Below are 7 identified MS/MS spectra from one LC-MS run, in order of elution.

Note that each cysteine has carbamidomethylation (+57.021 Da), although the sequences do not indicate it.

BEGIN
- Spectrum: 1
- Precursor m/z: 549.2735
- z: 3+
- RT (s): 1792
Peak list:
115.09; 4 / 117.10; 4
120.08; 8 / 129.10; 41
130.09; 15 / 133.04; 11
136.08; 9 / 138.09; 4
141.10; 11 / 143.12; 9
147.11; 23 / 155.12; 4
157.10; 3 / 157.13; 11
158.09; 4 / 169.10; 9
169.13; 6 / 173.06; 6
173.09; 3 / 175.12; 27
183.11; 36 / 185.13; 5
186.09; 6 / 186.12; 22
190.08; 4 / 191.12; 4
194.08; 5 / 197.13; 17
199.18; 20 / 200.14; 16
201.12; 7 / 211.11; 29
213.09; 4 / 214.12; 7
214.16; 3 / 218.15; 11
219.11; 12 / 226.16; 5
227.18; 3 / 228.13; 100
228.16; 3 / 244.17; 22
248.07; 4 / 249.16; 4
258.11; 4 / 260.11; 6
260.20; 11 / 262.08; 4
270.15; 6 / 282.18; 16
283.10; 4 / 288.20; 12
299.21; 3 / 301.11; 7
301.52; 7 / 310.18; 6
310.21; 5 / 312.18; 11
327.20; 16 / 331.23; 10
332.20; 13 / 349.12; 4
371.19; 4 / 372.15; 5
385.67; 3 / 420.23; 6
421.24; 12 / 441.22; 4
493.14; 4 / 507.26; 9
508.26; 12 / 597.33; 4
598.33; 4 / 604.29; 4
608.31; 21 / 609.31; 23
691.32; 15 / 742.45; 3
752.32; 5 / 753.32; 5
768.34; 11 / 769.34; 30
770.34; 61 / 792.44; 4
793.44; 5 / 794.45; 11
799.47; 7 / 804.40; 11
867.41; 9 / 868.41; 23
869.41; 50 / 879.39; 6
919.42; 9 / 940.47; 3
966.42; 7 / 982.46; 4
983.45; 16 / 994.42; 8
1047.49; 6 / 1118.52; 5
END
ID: LIDGQAQDISYEHR picked at isotope +1 (0.90)
Peaks accounted for:
m/z 175.12: y1+
m/z 199.18: a2+
m/z 691.32: y5+
m/z 312.18: y2+
m/z 804.40: y6+
m/z 136.08: immonium Y
m/z 919.42: y7+
m/z 1047.49: y8+
m/z 1118.52: y9+
m/z 604.29: y4+
m/z 158.09: y1-NH3+
m/z 598.33: b6+
m/z 441.22: y3+
m/z 227.18: b2+

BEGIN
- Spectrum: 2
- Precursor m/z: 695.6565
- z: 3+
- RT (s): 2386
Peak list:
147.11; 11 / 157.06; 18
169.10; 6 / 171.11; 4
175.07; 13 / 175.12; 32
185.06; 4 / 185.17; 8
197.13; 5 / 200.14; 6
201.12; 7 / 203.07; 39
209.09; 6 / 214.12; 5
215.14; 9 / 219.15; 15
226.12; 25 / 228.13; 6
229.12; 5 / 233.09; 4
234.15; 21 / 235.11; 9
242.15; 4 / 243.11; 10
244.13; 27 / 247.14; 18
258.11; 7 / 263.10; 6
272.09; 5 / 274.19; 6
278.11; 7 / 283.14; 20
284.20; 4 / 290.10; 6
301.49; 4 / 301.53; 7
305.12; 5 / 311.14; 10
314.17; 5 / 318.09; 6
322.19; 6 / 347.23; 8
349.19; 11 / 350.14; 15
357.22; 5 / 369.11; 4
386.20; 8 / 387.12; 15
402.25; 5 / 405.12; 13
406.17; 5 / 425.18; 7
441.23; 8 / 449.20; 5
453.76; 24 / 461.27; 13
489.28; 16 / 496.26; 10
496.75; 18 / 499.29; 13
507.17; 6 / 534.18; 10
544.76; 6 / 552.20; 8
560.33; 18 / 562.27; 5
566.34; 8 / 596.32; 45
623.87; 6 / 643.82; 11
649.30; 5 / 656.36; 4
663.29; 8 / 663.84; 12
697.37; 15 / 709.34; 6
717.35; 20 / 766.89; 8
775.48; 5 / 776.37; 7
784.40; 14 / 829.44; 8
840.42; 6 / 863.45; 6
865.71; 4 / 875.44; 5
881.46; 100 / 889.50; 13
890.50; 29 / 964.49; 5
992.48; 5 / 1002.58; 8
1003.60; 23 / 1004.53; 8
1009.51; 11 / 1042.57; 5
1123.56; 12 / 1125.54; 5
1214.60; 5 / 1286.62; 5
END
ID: SDSDFVFYNQPSHASGAVR picked at isotope +1 (0.99)
Peaks accounted for:
m/z 881.46: y9+
m/z 203.07: b2+
m/z 175.12: y1+
m/z 226.12: int. QP
m/z 717.35: y13++
m/z 283.14: int. FY-CO
m/z 496.75: y10-NH3++
m/z 247.14: int. FV
m/z 489.28: y5+
m/z 697.37: y7+
m/z 387.12: b4-H2O+
m/z 219.15: int. FV-CO
m/z 350.14: int. SDF
m/z 784.40: y8+
m/z 405.12: b4+
m/z 175.07: a2+
m/z 1123.56: y11+
m/z 1009.51: y10+
m/z 643.82: y12++
m/z 349.19: y7++
m/z 534.18: b5-H2O+
m/z 311.14: int. FY
m/z 243.11: int. NQ
m/z 496.26: y10-H2O++
m/z 235.11: int. DF-CO
m/z 552.20: b5+
m/z 441.23: y9++
m/z 766.89: y14++
m/z 278.11: int. YN
m/z 425.18: int. FYN
m/z 263.10: int. DF
m/z 290.10: b3+
m/z 228.13: int. GAV
m/z 274.19: y2+
m/z 840.42: y15++
m/z 318.09: int. DSD
m/z 863.45: y9-H2O+
m/z 402.25: y4+
m/z 1286.62: y12+
m/z 272.09: b3-H2O+
m/z 406.17: int. YNQ
m/z 992.48: y10-NH3+
m/z 449.20: int. SDFV
m/z 171.11: int. AV
m/z 185.06: b2-H2O+

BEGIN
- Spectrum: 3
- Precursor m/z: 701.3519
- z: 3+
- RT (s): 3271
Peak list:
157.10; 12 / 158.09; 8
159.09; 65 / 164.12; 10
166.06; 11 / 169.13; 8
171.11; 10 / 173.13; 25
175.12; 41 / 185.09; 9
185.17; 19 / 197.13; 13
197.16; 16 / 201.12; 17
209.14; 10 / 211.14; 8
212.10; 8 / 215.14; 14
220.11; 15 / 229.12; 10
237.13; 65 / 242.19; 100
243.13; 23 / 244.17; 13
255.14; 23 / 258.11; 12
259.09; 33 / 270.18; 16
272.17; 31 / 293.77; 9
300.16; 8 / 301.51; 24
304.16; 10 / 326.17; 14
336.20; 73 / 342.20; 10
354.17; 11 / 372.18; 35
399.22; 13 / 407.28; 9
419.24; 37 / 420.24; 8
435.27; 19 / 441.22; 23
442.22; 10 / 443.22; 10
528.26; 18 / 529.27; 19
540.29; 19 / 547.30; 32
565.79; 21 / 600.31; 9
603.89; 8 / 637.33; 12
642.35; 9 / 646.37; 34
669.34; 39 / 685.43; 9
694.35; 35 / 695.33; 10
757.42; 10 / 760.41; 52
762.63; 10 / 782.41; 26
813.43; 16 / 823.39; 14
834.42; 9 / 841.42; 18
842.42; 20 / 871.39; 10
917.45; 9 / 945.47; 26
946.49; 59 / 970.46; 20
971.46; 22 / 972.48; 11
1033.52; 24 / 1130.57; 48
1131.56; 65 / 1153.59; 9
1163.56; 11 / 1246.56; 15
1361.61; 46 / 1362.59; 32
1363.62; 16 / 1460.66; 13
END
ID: VHVVSDGFEPSWNVQFPR picked at isotope +2 (0.99)
Peaks accounted for:
m/z 336.20: b3+
m/z 1131.56: y9+ isotope
m/z 159.09: immonium W
m/z 237.13: b2+
m/z 946.49: y7+
m/z 760.41: y6+
m/z 1130.57: y9+
m/z 175.12: y1+
m/z 419.24: y3+
m/z 694.35: b7+
m/z 646.37: y5+
m/z 547.30: y4+
m/z 272.17: y2+
m/z 1033.52: y8+
m/z 255.14: y2-NH3+
m/z 971.46: b9+ isotope
m/z 565.79: y9++
m/z 842.42: b8+ isotope
m/z 970.46: b9+
m/z 435.27: b4+
m/z 841.42: b8+
m/z 813.43: a8+
m/z 637.33: b6+
m/z 695.33: y11-NH3++
m/z 209.14: a2+
m/z 407.28: a4+
m/z 158.09: y1-NH3+

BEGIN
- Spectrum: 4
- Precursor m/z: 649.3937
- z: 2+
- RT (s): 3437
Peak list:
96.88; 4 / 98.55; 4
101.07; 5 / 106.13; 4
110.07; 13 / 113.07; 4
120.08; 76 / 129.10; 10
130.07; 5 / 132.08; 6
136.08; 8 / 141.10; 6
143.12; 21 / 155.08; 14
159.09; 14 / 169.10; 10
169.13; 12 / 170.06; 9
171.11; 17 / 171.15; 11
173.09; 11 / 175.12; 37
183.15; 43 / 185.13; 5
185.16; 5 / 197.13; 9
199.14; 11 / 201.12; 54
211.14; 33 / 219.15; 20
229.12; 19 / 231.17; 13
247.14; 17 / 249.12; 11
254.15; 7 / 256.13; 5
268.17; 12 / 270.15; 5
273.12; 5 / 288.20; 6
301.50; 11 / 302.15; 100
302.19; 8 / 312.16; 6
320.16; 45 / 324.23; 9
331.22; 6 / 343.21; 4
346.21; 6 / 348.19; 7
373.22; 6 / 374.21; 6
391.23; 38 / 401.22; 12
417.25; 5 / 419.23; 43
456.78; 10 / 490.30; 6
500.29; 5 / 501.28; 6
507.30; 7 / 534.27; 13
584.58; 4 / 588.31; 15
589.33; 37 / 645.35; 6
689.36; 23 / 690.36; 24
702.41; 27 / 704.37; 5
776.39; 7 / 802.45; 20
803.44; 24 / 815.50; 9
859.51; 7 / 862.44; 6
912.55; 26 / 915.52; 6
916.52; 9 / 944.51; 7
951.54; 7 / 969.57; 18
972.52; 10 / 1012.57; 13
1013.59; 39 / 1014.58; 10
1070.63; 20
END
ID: GLLPLLTSSAPAR picked at isotope +2 (0.90)
Peaks accounted for:
m/z 175.12: y1+
m/z 690.36: y7+ isotope
m/z 689.36: y7+
m/z 143.12: a2+
m/z 802.45: y8+
m/z 171.11: b2+
m/z 588.31: y6+
m/z 1012.57: y10+
m/z 916.52: y9+ isotope
m/z 501.28: y5+
m/z 915.52: y9+
m/z 343.21: y3+

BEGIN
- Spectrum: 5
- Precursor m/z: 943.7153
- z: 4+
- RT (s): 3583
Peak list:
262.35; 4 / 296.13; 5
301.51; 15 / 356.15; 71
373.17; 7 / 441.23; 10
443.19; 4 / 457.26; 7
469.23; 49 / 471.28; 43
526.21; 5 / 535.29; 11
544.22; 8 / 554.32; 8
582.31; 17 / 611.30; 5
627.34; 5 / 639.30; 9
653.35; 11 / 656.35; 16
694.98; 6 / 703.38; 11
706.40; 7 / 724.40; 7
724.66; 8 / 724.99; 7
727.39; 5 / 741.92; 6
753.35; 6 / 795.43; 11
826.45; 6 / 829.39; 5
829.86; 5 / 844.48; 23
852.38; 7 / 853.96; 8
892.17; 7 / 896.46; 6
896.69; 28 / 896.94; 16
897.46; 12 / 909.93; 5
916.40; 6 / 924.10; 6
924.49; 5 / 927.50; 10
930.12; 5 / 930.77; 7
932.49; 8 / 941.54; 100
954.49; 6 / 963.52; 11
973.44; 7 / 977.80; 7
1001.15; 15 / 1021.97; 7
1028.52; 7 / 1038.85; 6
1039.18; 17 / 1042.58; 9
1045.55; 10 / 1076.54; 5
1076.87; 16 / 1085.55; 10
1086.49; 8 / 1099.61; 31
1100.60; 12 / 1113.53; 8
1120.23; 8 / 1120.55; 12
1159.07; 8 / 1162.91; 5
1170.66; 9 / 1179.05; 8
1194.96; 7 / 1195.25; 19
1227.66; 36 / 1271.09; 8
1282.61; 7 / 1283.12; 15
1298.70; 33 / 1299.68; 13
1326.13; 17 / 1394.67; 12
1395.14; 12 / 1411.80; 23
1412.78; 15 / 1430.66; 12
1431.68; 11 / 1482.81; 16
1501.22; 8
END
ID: TSPEELIAAAHSSCFNMAFSHALAGAGTPPTRLETK picked at isotope +1 (0.99)
Peaks accounted for:
m/z 941.54: y8+
m/z 356.15: int. PEE
m/z 469.23: int. PEEL
m/z 471.28: y8++
m/z 1227.66: y12+
m/z 1298.70: y13+
m/z 1099.61: y10+
m/z 1411.80: y14+
m/z 844.48: y7+
m/z 1039.18: y30+++ isotope
m/z 582.31: int. PEELI
m/z 1326.13: y25++
m/z 1482.81: y15+
m/z 1076.87: y31+++ isotope
m/z 1001.15: y29+++
m/z 1283.12: y24++ isotope
m/z 1120.55: b11+
m/z 1394.67: y26++
m/z 653.35: int. PEELIA
m/z 1085.55: y21++
m/z 927.50: y18++
m/z 1170.66: y11+
m/z 1042.58: y9+
m/z 639.30: b6-H2O+
m/z 853.96: y17++
m/z 1159.07: y22++
m/z 1501.22: y29++
m/z 544.22: b5+
m/z 1282.61: y24++
m/z 1028.52: y20++
m/z 706.40: y14++
m/z 954.49: y19-NH3++
m/z 1038.85: y30+++
m/z 741.92: y15++
m/z 930.12: y26+++
m/z 1076.54: y31+++
m/z 526.21: b5-H2O+
m/z 296.13: int. AHS

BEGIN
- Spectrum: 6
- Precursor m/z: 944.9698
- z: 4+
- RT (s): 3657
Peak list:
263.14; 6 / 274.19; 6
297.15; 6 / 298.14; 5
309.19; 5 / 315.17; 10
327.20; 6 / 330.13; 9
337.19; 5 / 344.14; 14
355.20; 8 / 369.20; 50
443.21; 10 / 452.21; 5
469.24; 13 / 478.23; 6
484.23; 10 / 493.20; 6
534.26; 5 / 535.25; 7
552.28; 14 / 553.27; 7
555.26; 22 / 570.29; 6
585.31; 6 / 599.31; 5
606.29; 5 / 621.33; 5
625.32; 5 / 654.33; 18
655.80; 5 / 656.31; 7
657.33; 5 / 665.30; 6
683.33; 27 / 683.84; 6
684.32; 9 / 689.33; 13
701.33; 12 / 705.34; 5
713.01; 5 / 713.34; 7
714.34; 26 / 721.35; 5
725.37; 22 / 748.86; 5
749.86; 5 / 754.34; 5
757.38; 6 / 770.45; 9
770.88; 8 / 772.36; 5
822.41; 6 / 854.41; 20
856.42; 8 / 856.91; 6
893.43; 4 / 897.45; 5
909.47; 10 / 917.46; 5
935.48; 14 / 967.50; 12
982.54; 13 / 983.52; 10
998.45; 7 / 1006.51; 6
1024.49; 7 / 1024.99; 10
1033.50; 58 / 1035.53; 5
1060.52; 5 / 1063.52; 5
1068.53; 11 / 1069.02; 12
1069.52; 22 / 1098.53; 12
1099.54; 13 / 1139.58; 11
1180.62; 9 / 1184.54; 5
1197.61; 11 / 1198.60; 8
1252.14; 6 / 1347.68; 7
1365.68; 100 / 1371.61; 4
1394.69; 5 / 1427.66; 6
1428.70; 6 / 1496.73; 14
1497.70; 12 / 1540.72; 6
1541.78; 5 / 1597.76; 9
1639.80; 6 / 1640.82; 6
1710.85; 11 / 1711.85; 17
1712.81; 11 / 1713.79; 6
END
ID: DKAYKDTLYVDDLVAPGTVNTMPEATLEAVADHGR picked at isotope +1 (0.99)
Peaks accounted for:
m/z 1365.68: y13+
m/z 1033.50: y20++
m/z 369.20: y3+
m/z 683.33: y13++
m/z 714.34: b12++
m/z 555.26: y5+
m/z 1069.52: y21++ isotope
m/z 725.37: y7+
m/z 854.41: y8+
m/z 654.33: y6+
m/z 1711.85: b15+ isotope
m/z 1496.73: y14+
m/z 344.14: int. DDL
m/z 935.48: b8+
m/z 689.33: y20+++
m/z 1099.54: b9+ isotope
m/z 469.24: int. PGTVN
m/z 1069.02: y21++
m/z 967.50: y9+
m/z 1098.53: b9+
m/z 1068.53: y10+
m/z 1197.61: b10+
m/z 1139.58: y11+
m/z 1710.85: b15+
m/z 1024.99: y20-NH3++
m/z 315.17: b3+
m/z 443.21: int. VDDL
m/z 484.23: y4+
m/z 330.13: int. VDD
m/z 1597.76: y15+
m/z 856.42: y16++
m/z 355.20: int. PGTV
m/z 770.88: b13++
m/z 713.34: y21+++ isotope
m/z 1024.49: y20-H2O++
m/z 1347.68: y13-H2O+
m/z 297.15: b3-H2O+
m/z 493.20: int. YVDD
m/z 1639.80: b14+
m/z 1640.82: y31-H2O++
m/z 822.41: b7+
m/z 570.29: y11++
m/z 1427.66: b12+
m/z 263.14: int. YV
m/z 478.23: b4+
m/z 721.35: b6+
m/z 1060.52: y21-NH3++
m/z 917.46: b8-H2O+
m/z 599.31: b10++
m/z 705.34: b12-H2O++
m/z 298.14: b3-NH3+
m/z 713.01: y21+++
m/z 748.86: y14++
m/z 893.43: y26+++

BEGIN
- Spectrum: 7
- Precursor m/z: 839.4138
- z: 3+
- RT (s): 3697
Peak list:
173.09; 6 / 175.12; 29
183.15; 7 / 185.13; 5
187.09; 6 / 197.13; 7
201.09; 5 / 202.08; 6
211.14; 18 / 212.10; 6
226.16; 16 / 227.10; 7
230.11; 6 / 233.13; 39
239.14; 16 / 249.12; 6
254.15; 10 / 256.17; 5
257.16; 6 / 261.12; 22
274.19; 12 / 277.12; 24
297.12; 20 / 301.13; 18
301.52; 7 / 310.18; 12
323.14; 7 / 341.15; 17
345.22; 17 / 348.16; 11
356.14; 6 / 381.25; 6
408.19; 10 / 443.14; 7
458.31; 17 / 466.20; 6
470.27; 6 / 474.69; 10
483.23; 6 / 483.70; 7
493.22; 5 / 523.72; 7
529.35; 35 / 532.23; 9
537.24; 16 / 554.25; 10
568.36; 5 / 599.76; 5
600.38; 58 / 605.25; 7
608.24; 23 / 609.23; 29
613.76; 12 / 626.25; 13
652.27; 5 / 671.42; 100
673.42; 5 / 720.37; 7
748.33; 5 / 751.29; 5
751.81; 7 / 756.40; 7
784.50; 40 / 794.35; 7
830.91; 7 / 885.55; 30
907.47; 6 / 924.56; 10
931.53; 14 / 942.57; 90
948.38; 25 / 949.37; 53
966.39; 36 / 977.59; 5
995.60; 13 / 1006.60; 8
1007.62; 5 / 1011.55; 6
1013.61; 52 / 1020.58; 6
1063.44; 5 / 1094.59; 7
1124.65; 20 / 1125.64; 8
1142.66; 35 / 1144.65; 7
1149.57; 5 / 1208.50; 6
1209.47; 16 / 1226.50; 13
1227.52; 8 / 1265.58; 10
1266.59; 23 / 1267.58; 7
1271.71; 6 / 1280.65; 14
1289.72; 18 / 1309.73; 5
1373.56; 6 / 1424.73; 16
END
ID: QSASHDPAGDPYFEAGTLAAALAVR picked at isotope +1 (0.99)
Peaks accounted for:
m/z 671.42: y7+
m/z 942.57: y10+
m/z 600.38: y6+
m/z 949.37: b10-NH3+
m/z 1013.61: y11+
m/z 784.50: y8+
m/z 233.13: int. PY-CO
m/z 966.39: b10+
m/z 1142.66: y12+
m/z 529.35: y5+
m/z 885.55: y9+
m/z 175.12: y1+
m/z 609.23: b6-NH3+
m/z 948.38: b10-H2O+
m/z 277.12: int. FE
m/z 608.24: b6-H2O+
m/z 261.12: int. PY
m/z 1124.65: y12-H2O+
m/z 1289.72: y13+
m/z 458.31: y4+
m/z 341.15: int. DPAG
m/z 345.22: y3+
m/z 1209.47: b12-NH3+
m/z 537.24: int. PYFE
m/z 995.60: y11-H2O+
m/z 1226.50: b12+
m/z 626.25: b6+
m/z 613.76: b12++
m/z 274.19: y2+
m/z 348.16: int. FEA
m/z 924.56: y10-H2O+
m/z 474.69: b10-H2O++
m/z 408.19: int. PYF
m/z 532.23: b11++
m/z 1125.64: y12-NH3+
m/z 483.70: b10++
m/z 751.81: b14++
m/z 794.35: b8+
m/z 523.72: b11-NH3++
m/z 605.25: b12-NH3++
m/z 1271.71: y13-H2O+
m/z 249.12: int. FE-CO
m/z 257.16: y2-NH3+
m/z 1208.50: b12-H2O+
m/z 212.10: int. AGT-H2O
m/z 1373.56: b13+
m/z 230.11: int. AGT
m/z 173.09: int. EA-CO
m/z 493.22: b5-H2O+
m/z 1063.44: b11+
m/z 185.13: int. LA
m/z 256.17: int. LAA
m/z 201.09: int. EA

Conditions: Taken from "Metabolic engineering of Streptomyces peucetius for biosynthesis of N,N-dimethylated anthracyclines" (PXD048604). Biological source: Streptomyces peucetius subsp. caesius. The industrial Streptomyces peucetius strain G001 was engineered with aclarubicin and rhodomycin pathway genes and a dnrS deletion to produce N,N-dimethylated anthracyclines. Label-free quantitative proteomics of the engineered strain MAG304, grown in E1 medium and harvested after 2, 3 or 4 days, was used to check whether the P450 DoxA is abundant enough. The digesting enzyme was trypsin. Instrument: Q Exactive HF (fragmentation by HCD).